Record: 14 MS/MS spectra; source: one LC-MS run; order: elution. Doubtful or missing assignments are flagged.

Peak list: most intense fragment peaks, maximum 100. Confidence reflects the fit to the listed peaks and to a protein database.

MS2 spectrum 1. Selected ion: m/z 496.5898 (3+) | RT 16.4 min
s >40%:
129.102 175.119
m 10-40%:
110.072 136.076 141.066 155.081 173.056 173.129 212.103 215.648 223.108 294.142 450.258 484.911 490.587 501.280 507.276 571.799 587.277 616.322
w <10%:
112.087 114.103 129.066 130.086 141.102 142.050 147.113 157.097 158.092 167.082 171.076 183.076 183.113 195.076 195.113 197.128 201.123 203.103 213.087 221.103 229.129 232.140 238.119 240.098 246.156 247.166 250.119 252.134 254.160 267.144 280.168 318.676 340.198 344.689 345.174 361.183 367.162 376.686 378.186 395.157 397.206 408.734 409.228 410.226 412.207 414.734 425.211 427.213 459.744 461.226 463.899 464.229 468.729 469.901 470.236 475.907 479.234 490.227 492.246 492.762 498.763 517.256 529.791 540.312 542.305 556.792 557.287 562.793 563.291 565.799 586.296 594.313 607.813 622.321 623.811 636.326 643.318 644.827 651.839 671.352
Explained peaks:
imm R-NH3: 112.087
a1+: 158.092
y1+: 175.119
y3++: 215.648
a2+: 229.129
b2-NH3+: 240.098
y4++: 280.168
y5++: 344.689
y6++: 408.734
prec-H2O+++: 490.587
y8-NH3++: 492.762
y8++: 501.280
y4-NH3+: 542.305
y9-H2O++: 556.792
y9-NH3++: 557.287
y9++: 565.799
y10-NH3++: 607.813
y10++: 616.322
y11-NH3++: 643.318
y11++: 651.839
y5-NH3+: 671.352
Assignment: (+57.02)-QATENAKEEVRR
Probability correct: 75%
Alternatives: another sequence or form (25%)

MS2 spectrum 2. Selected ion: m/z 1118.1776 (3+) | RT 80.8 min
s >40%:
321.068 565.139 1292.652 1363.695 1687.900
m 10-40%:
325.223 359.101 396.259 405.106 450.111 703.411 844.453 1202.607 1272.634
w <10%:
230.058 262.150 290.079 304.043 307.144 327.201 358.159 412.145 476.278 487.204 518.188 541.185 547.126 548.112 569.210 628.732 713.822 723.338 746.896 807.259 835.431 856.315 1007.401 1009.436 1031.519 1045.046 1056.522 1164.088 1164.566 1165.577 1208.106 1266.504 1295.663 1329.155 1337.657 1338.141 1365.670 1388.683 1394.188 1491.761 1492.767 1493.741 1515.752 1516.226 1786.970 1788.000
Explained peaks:
y2+: 262.150
internal C(+57.02)E: 290.079
b2+: 321.068
internal PVK: 325.223
internal EDL: 358.159
internal PVKA: 396.259
internal C(+57.02)ED: 405.106
b3+: 450.111
y4+: 476.278
internal EDLE: 487.204
internal C(+57.02)EDL: 518.188
b4-H2O+: 547.126
b4+: 565.139
y6+: 703.411
b6+: 807.259
y15++: 844.453
y21-NH3++: 1164.088
y22++: 1208.106
y23++: 1272.634
y11+: 1292.652
y12+: 1363.695
y13+: 1491.761
y13+ isotope: 1492.767
y15+: 1687.900
y16+: 1786.970
Assignment: C(+57.02)C(+57.02)EDLEEAQEGQDVPVKAPETFDNITISR with an M+2 precursor
Probability correct: 90%
Alternatives: -

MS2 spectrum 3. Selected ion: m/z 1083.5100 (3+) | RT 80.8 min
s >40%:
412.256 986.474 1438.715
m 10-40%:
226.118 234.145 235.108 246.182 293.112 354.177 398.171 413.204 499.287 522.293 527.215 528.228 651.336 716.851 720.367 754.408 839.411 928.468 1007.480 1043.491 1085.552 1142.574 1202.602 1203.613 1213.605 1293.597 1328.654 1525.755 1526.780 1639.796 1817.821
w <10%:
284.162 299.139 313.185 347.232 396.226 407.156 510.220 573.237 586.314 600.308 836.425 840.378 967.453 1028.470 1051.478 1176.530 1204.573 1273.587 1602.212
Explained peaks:
b3+: 313.185
b4-H2O+: 396.226
y4+: 412.256
y5+: 499.287
internal PSLDD: 528.228
y6+: 586.314
y8+: 754.408
y10+: 928.468
y11+: 1043.491
b9+: 1051.478
y12+: 1142.574
b11+: 1293.597
y14+: 1328.654
y16-NH3+: 1525.755
y17-H2O+: 1639.796
Assignment: LAQTLSC(+57.02)NYNQPSLDDVSVVDSSPASSPPAK with an M+1 precursor
Probability correct: 50%
Alternatives: LAQTLSC(+57.02)NYN(+0.98)QPSLDDVSVVDSSPASSPPAK (30%); LAQTLSC(+57.02)NYNQ(+0.98)PSLDDVSVVDSSPASSPPAK (5%); another sequence or form (15%)
Either deamidation, or the instrument picked a heavier isotope.

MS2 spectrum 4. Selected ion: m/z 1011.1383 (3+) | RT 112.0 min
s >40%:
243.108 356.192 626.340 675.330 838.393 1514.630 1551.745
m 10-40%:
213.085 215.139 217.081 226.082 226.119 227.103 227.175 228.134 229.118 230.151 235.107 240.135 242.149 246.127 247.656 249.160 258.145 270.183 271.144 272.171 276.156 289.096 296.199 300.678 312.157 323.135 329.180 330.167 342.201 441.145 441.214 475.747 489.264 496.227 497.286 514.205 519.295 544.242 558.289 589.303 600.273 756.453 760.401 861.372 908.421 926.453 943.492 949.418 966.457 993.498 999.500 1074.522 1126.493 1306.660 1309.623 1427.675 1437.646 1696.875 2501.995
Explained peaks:
b2+: 230.151
y2-H2O+: 258.145
y2+: 276.156
internal ELS-H2O: 312.157
internal KEA: 329.180
internal ELS: 330.167
internal LLD: 342.201
y4+: 489.264
y6+: 675.330
y7+: 838.393
y8-NH3+: 949.418
y8+: 966.457
b10+: 1074.522
y9+: 1126.493
y12+: 1514.630
Assignment: TKEAATTEELSELLDC(+57.02)LC(+57.02)QYGENVEK with an M+1 precursor
Probability correct: 90%
Alternatives: -

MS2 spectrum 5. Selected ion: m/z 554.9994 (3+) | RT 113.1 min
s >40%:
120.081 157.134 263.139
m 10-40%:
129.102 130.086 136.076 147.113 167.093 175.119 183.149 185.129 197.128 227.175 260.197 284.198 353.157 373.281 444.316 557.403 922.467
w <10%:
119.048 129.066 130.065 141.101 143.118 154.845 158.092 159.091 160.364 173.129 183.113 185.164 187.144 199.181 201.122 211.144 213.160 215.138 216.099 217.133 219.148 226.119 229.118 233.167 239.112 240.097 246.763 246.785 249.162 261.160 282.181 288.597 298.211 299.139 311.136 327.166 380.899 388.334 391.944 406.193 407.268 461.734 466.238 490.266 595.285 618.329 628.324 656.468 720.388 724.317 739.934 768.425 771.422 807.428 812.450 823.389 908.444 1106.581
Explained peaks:
y1-H2O+: 129.102
y1-NH3+: 130.086
y1+: 147.113
a2+: 157.134
b2+: 185.129
y3++: 187.144
y2+: 260.197
internal VLA: 284.198
internal LAL: 298.211
internal TGH(+57.02): 353.157
y3+: 373.281
y4+: 444.316
internal LTGH(+57.02): 466.238
y5+: 557.403
y6+: 656.468
y13++: 739.934
b8+: 908.444
b10+: 1106.581
Assignment: ALTGH(+57.02)LEEVVLALLK
Probability correct: 55%
Alternatives: ALTGHLEE(+57.02)VVLALLK (10%); ALTGHLE(+57.02)EVVLALLK (5%); another sequence or form (30%)
These differ only in where the modification sits.

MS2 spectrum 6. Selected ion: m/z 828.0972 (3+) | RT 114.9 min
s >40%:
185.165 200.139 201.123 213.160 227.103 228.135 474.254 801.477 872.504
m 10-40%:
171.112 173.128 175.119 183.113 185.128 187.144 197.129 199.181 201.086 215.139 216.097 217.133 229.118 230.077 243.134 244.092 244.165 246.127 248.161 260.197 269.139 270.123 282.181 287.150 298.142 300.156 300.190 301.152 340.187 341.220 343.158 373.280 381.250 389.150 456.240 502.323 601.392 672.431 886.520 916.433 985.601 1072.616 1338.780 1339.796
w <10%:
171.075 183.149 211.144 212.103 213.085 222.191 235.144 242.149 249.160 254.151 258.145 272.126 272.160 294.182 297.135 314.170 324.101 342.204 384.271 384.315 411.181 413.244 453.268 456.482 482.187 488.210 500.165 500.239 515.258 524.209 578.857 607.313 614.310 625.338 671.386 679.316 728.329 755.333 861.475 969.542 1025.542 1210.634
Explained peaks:
a2+: 185.165
y3++: 187.144
b2+: 213.160
internal SLA-H2O: 254.151
y2+: 260.197
internal AEA: 272.126
internal SLA: 272.160
b3-H2O+: 282.181
internal EAV: 300.156
b3+: 300.190
internal SVN: 301.152
internal LAE: 314.170
internal VEI: 342.204
internal VNE: 343.158
y3+: 373.280
b4-H2O+: 381.250
internal C(+57.02)LD: 389.150
y4+: 502.323
y5+: 601.392
y6+: 672.431
y7+: 801.477
y8+: 872.504
y9+: 985.601
y10+: 1072.616
Assignment: LVSVNEYC(+57.02)LDNTSLAEAVEILK with an M+2 precursor
Probability correct: 95%
Alternatives: -

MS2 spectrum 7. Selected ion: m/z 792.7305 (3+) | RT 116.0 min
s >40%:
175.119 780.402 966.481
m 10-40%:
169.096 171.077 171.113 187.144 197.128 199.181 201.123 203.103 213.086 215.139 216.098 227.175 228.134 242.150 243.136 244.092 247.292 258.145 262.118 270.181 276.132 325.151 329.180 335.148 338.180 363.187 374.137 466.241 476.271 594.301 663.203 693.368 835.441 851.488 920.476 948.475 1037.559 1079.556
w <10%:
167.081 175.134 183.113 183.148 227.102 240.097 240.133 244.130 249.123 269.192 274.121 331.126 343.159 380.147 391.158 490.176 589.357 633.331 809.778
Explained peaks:
b2+: 171.113
y1+: 175.119
b3+: 270.181
y2+: 338.180
y3+: 466.241
y5+: 693.368
y6+: 780.402
y7-H2O+: 948.475
y7+: 966.481
y8+: 1079.556
Assignment: LGVFC(+57.02)FSQENIIWSNLQYR with an M+2 precursor
Probability correct: 98%
Alternatives: -

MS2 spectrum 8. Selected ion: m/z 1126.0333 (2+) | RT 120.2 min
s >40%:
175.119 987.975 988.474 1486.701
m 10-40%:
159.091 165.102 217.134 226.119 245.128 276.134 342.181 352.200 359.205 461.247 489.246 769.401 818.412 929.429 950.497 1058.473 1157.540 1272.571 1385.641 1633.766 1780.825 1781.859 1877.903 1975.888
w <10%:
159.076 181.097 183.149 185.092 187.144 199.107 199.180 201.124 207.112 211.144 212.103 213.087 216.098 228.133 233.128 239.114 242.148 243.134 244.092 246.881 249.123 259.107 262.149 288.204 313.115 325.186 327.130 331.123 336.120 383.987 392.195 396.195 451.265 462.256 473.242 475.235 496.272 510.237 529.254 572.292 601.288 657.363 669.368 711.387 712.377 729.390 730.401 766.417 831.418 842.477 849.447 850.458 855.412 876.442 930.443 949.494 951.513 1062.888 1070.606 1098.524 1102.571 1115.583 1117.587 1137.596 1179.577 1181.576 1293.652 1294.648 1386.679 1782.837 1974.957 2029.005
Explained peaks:
y1+: 175.119
b2-NH3+: 259.107
b2+: 276.134
y2+: 288.204
internal PPF: 342.181
internal PFF: 392.195
y3+: 451.265
internal PPFF: 489.246
y6+: 712.377
y7+: 769.401
y8+: 929.429
y16-H2O++: 930.443
y17++: 987.975
y17++ isotope: 988.474
y9+: 1058.473
y10+: 1157.540
y11+: 1272.571
y12+: 1385.641
y13+: 1486.701
y14+: 1633.766
y15+: 1780.825
y16+: 1877.903
y17+: 1974.957
Assignment: FQPPFFTLDVEC(+57.02)GGGFYIR with an M+1 precursor
Probability correct: 98%
Alternatives: -

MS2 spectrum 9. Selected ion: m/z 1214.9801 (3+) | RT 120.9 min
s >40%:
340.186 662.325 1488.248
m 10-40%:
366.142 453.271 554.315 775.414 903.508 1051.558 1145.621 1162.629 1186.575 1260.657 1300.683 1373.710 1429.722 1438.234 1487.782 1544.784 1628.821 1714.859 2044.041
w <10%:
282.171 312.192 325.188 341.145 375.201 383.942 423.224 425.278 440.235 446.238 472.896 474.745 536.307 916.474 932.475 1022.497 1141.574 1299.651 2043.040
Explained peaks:
b3+: 312.192
internal LPE: 340.186
b4-H2O+: 423.224
internal LPEL: 453.271
b5-H2O+: 536.307
b5+: 554.315
y5+: 662.325
y6+: 775.414
y7+: 903.508
b10-NH3+: 1141.574
y9+: 1145.621
y10+: 1260.657
y23++: 1373.710
y25++: 1488.248
y26++: 1544.784
y17+: 2043.040
y17+ isotope: 2044.041
Assignment: TLPELITQFN(+0.98)LTQVTC(+57.02)HSALLDLEKLPEFNR with an M+1 precursor
Probability correct: 65%
Alternatives: TLPELITQFNLTQ(+0.98)VTC(+57.02)HSALLDLEKLPEFNR with an M+1 precursor (10%); TLPELITQ(+0.98)FNLTQVTC(+57.02)HSALLDLEKLPEFNR with an M+1 precursor (5%); TLPELITQFNLTQVTC(+57.02)HSALLDLEKLPEFNR with an M+2 precursor (5%)
Either deamidation, or the instrument picked a heavier isotope.

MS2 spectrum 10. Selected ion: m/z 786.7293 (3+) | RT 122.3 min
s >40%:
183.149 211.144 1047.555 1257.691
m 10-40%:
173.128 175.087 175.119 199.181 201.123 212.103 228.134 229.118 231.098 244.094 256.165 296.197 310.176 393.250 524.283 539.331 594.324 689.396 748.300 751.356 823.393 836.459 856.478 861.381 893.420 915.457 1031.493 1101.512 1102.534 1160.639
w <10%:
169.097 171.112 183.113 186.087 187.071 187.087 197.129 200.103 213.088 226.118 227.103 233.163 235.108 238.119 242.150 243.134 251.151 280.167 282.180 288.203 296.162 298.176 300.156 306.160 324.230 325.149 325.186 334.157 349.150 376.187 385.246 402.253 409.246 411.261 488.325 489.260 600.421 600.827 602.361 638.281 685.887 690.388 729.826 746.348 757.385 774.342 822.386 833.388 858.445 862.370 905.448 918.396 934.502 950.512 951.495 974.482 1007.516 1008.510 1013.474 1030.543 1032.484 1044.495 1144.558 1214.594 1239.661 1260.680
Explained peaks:
y2+: 310.176
y3+: 409.246
y5+: 594.324
b6+: 748.300
y6+: 757.385
a7+: 833.388
y7+: 858.445
b7+: 861.381
y8+: 915.457
b8+: 974.482
b9-H2O+: 1013.474
b9+: 1031.493
y9+: 1044.495
y10+: 1101.512
b10+: 1144.558
y11+: 1214.594
b11-H2O+: 1239.661
Assignment: C(+39.99)VDKFDIIGIIGEGTYGQVYK
Probability correct: 70%
Alternatives: another sequence or form (30%)

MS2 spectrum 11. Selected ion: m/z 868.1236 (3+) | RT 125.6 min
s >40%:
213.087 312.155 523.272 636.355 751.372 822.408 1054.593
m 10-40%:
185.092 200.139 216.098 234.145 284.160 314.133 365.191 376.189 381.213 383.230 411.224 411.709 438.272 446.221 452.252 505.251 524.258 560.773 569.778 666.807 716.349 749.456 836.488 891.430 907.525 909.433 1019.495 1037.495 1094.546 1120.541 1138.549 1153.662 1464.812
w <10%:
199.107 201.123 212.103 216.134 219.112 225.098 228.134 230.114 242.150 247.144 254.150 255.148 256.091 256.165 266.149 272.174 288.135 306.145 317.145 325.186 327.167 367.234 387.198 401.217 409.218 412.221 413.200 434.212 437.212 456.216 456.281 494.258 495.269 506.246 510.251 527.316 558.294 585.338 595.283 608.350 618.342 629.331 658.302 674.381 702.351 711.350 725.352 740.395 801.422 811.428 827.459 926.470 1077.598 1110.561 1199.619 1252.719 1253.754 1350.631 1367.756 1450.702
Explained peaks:
internal PD-CO: 185.092
internal TP: 199.107
a2+: 200.139
internal SI: 201.123
internal QT-H2O: 212.103
internal PD: 213.087
internal SQ: 216.098
y2-H2O+: 216.134
internal FA: 219.112
internal HS: 225.098
b2+: 228.134
internal QT: 230.114
y2+: 234.145
internal VF: 247.144
internal LAA: 256.165
internal FAS-H2O: 288.135
internal FAS: 306.145
internal PDV: 312.155
internal TPD: 314.133
internal SQT: 317.145
internal QTP: 327.167
b3+: 365.191
b7++: 376.189
y3+: 381.213
internal IHSA: 409.218
internal PDVV: 411.224
b8++: 411.709
internal TPDV: 413.200
b4-H2O+: 434.212
b9-H2O++: 446.221
y4+: 452.252
b5-H2O+: 505.251
b10-H2O++: 510.251
internal PDVVF: 558.294
b11-H2O++: 560.773
b11++: 569.778
internal PDVVFA: 629.331
b13-H2O++: 666.807
b14-H2O++: 716.349
b14++: 725.352
y7+: 749.456
b7+: 751.372
b8+: 822.408
y8+: 836.488
b9-H2O+: 891.430
y9+: 907.525
b10-H2O+: 1019.495
b10+: 1037.495
y10+: 1054.593
a11+: 1110.561
b11-H2O+: 1120.541
b11+: 1138.549
y11+: 1153.662
y12+: 1252.719
b13+: 1350.631
y13+: 1367.756
y14+: 1464.812
Assignment: (+57.02)-GIHSAIDASQTPDVVFASILAAFSK
Probability correct: 75%
Alternatives: another sequence or form (25%)

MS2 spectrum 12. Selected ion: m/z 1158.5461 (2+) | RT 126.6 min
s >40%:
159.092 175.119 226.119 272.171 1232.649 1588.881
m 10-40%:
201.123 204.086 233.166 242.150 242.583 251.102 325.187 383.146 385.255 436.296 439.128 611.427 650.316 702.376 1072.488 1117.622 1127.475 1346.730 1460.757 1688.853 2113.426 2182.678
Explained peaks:
y1+: 175.119
a2+: 251.102
y2+: 272.171
y3+: 385.255
b3+: 439.128
y5+: 611.427
y9+: 1117.622
y10+: 1232.649
y12+: 1460.757
Assignment: DYC(+57.02)STDLDLDTEFEILLPR with an M+1 precursor
Probability correct: 99%
Alternatives: -

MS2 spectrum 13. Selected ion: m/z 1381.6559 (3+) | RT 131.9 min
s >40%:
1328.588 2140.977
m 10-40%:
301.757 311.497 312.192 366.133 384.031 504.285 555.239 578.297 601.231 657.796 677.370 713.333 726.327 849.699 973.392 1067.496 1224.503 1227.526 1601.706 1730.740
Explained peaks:
internal PTL: 312.192
internal PENVD: 555.239
y5+: 578.297
y6+: 677.370
y10+: 1067.496
y11+: 1227.526
y12+: 1328.588
y14+: 1601.706
y15+: 1730.740
y19+: 2140.977
Assignment: TQPENVDGNTWAQVIALYPTLVEC(+57.02)ITC(+57.02)SSSEVC(+57.02)SALK with an M+2 precursor
Probability correct: 25%
Alternatives: TQPENVDGN(+0.98)TWAQVIALYPTLVEC(+57.02)ITC(+57.02)SSSEVC(+57.02)SALK with an M+1 precursor (15%); TQPEN(+0.98)VDGNTWAQVIALYPTLVEC(+57.02)ITC(+57.02)SSSEVC(+57.02)SALK with an M+1 precursor (10%); another sequence or form (50%)
Either deamidation, or the instrument picked a heavier isotope.

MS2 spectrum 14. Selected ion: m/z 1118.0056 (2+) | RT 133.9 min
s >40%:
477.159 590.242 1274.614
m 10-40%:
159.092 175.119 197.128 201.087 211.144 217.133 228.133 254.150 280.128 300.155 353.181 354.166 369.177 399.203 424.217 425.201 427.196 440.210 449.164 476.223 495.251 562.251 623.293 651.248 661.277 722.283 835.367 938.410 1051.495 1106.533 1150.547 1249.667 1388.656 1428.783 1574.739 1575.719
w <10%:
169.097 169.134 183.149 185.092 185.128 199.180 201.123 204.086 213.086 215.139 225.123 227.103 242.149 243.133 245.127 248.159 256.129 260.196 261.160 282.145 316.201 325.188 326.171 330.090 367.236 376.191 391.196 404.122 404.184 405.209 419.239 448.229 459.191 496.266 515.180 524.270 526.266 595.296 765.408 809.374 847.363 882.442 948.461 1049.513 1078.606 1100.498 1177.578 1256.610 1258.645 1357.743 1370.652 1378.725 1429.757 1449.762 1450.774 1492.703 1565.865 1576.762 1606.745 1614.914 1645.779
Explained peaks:
imm W: 159.092
internal PA: 169.097
y1+: 175.119
internal LA: 185.128
internal TL-H2O: 197.128
internal TL: 215.139
internal FL: 261.160
b2+: 330.090
y4+: 404.184
a3+: 449.164
b3+: 477.159
a4+: 562.251
b4+: 590.242
y6+: 651.248
b5+: 661.277
y7+: 722.283
y8+: 835.367
b6+: 847.363
y9+: 948.461
y10+: 1049.513
y11+: 1106.533
y12+: 1177.578
y13-H2O+: 1256.610
y13+: 1274.614
y14-H2O+: 1370.652
y14+: 1388.656
y15+: 1574.739
y16+: 1645.779
Assignment: C(+39.99)WFLAWNPAGTLLASC(+57.02)GGDR
Probability correct: 75%
Alternatives: another sequence or form (25%)

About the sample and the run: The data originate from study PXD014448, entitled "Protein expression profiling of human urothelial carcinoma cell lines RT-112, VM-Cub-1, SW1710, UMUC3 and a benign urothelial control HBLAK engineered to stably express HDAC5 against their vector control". Derived from Homo sapiens. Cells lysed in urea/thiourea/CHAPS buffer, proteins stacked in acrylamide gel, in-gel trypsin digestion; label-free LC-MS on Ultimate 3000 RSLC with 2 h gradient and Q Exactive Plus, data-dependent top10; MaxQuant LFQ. Experimental condition: strain: SW1710; material: cultured cells; genotype: empty vector control; health: urothelial carcinoma; medium: DMEM GlutaMAX with 10% fetal calf serum. Cleaved with trypsin. Fragment ions were generated by HCD.